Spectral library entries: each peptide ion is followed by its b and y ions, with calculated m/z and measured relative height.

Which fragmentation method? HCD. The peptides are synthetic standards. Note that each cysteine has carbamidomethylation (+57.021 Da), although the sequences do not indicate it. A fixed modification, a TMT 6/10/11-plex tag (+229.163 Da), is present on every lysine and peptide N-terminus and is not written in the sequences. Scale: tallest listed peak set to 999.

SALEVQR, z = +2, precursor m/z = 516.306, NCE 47
175.119 | 849 [y_1]
303.178 | 110 [y_2]
317.202 | 220 [b_1]
388.239 | 559 [b_2]
402.246 | 290 [y_3]
501.323 | 659 [b_3]
531.289 | 80 [y_4]
630.366 | 999 [b_4]
644.373 | 50 [y_5]
715.410 | 80 [y_6]
729.434 | 90 [b_5]

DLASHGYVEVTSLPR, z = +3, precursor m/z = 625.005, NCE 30
175.119 | 260 [y_1]
272.172 | 70 [y_2]
345.197 | 210 [b_1]
377.208 | 360 [b_5(2+)]
385.256 | 40 [y_3]
405.719 | 999 [b_6(2+)]
458.281 | 40 [b_2]
472.288 | 100 [y_4]
487.251 | 659 [b_7(2+)]
529.318 | 100 [b_3]
536.785 | 310 [b_8(2+)]
573.336 | 310 [y_5]
601.306 | 430 [b_9(2+)]
616.350 | 440 [b_4]
629.333 | 70 [y_11(2+)]
650.840 | 120 [b_10(2+)]
672.404 | 260 [y_6]
701.364 | 40 [b_11(2+)]
753.409 | 50 [b_5]
801.446 | 410 [y_7]
810.431 | 40 [b_6]
849.949 | 40 [b_14(2+)]
900.515 | 290 [y_8]
973.494 | 20 [b_7]
1063.578 | 100 [y_9]
1120.600 | 170 [y_10]

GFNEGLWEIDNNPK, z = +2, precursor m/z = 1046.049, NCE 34
287.192 | 80 [b_1]
376.276 | 100 [y_1]
434.260 | 100 [b_2]
473.328 | 999 [y_2]
548.303 | 130 [b_3]
587.371 | 130 [y_3]
677.346 | 220 [b_4]
701.414 | 370 [y_4]
734.367 | 160 [b_5]
816.441 | 140 [y_5]
847.451 | 270 [b_6]
929.525 | 100 [y_6]
1033.530 | 130 [b_7]
1058.568 | 100 [y_7]
1162.573 | 190 [b_8]
1244.647 | 90 [y_8]
1275.657 | 70 [b_9]
1357.731 | 10 [y_9]
1390.684 | 130 [b_10]
1414.753 | 50 [y_10]
1504.727 | 30 [b_11]
1618.770 | 60 [b_12]

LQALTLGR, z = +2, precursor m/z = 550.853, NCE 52
175.119 | 929 [y_1]
232.140 | 270 [y_2]
343.254 | 739 [b_1]
345.224 | 140 [y_3]
446.272 | 90 [y_4]
471.313 | 999 [b_2]
542.350 | 679 [b_3]
559.356 | 40 [y_5]
630.393 | 30 [y_6]
655.434 | 160 [b_4]
756.482 | 30 [b_5]
758.452 | 30 [y_7]